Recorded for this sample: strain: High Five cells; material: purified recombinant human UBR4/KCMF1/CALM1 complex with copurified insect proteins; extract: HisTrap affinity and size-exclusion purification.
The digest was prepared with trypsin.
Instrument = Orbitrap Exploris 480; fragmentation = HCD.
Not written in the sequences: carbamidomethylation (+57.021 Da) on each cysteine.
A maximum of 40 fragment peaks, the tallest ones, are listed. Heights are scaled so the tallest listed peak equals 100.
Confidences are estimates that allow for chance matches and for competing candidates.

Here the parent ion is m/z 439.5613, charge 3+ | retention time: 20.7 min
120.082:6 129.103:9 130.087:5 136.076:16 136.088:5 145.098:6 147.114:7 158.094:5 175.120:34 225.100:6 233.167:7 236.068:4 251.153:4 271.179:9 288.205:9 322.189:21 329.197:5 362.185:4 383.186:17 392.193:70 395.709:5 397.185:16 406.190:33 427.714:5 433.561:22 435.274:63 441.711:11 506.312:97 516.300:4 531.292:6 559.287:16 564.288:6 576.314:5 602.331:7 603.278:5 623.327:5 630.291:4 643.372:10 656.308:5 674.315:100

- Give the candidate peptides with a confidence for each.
  ATRTEDHAFIR (firm, 99%)

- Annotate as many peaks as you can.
  m/z 120.082: imm(F)
m/z 145.098: a(2)
m/z 158.094: y(1)-17
m/z 175.120: y(1)
m/z 271.179: y(2)-17
m/z 288.205: y(2)
m/z 322.189: y(5)(2+)
m/z 329.197: b(3)
m/z 397.185: b(7)-18(2+)
m/z 406.190: b(7)(2+)
m/z 433.561: p-18(3+)
m/z 435.274: y(3)
m/z 441.711: b(8)(2+)
m/z 506.312: y(4)
m/z 531.292: a(5)
m/z 559.287: b(5)
m/z 564.288: y(9)-17(2+)
m/z 623.327: y(10)(2+)
m/z 643.372: y(5)
m/z 656.308: b(6)-18
m/z 674.315: b(6)

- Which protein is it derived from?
  Pre-mRNA-processing factor 39 isoform X1 (LOC113504863, A0A7E5WSK8), residues 490 to 500.

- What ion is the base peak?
  At m/z 674.315: b(6), corresponding to the first 6 residues (ATRTED), charge 1+.

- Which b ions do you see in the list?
  b3, b5, b6, b7 and b8.

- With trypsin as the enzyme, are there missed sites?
  1, namely after R3.